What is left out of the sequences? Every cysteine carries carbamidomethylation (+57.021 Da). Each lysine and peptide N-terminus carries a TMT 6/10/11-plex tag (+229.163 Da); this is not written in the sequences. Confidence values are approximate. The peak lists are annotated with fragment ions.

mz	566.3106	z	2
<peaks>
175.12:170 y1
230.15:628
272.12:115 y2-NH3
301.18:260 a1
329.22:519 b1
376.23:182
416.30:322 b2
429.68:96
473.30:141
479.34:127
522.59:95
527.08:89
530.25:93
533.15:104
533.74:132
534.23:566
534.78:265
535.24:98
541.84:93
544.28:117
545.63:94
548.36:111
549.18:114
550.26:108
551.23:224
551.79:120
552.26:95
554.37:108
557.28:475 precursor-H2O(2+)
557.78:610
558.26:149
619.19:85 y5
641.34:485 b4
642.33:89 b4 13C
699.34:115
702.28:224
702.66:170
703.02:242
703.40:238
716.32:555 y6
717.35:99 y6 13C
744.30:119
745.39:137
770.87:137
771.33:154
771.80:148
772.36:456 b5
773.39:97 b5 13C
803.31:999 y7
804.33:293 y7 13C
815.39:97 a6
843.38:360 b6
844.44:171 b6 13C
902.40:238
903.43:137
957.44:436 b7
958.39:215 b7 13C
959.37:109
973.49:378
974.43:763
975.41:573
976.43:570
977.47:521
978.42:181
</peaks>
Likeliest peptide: VSPQMANR
How sure: 99%
Modified residues: only the fixed ones | Monoisotopic mass: 1130.6069 Da | Backbone bonds with an ion: 7 of 7 | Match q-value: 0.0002 | Observed mass: 1130.607 Da | Order not fixed by the main ion series: none

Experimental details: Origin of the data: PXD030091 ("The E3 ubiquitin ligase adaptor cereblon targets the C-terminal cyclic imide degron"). Organisms in this study: Homo sapiens and Bos taurus. Sample details: strain: HEK293T; material: cells. The digestion used trypsin. Fragment spectra were generated by CID and measured on Orbitrap Fusion Lumos. Expect fragment mass errors of up to 0.5 m/z.